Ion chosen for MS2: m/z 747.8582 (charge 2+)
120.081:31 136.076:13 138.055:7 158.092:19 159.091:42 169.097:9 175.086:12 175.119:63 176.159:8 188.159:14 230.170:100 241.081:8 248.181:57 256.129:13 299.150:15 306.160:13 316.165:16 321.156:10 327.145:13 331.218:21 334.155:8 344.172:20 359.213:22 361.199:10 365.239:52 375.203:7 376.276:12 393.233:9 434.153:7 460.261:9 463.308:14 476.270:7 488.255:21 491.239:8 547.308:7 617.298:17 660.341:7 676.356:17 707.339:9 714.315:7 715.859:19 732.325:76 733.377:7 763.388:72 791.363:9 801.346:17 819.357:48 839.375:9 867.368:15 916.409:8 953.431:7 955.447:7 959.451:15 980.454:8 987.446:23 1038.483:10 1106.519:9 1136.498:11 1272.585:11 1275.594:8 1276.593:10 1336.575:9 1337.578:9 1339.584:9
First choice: (+229.16)-EEEDSPAFWR (0.99)
Modified residues: a TMT 6/10/11-plex tag on the N-terminus
Molecular formula: C64[13C]4H96N15[15N]O22
Calculated monoisotopic mass: 1493.6990 Da
Intensity explained: 63%
Bond coverage: 9 of 9
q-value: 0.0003
Protein match: Bis(5'-adenosyl)-triphosphatase (Fhit, Q9JIX3)
Protein positions: 123-132
Fragment matches:
ion	m/z
immonium F	120.081
y1-NH3+	158.092
immonium W	159.091
int(PA)	169.097
y1+	175.119
cleaved tag	230.170
int(SPA)	256.129
int(FW-CO)	306.160
int(PAF)	316.165
a1+	331.218
int(FW)	334.155
y2-NH3+	344.172
b1+	359.213
y2+	361.199
a2+	460.261
b2+	488.255
y3-NH3+	491.239
b3+	617.298
y5+	676.356
b4-H2O+	714.315
b4+	732.325
y6+	763.388
a5+	791.363
b5-H2O+	801.346
b5+	819.357
b6+	916.409
a7+	959.451
b7+	987.446
y9+	1136.498

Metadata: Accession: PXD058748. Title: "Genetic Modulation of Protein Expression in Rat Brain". This sample is of Rattus norvegicus origin. Sample conditions: material: whole brain. The protein sample was treated with trypsin for digestion. The instrument was Orbitrap Fusion, and the fragmentation method was HCD.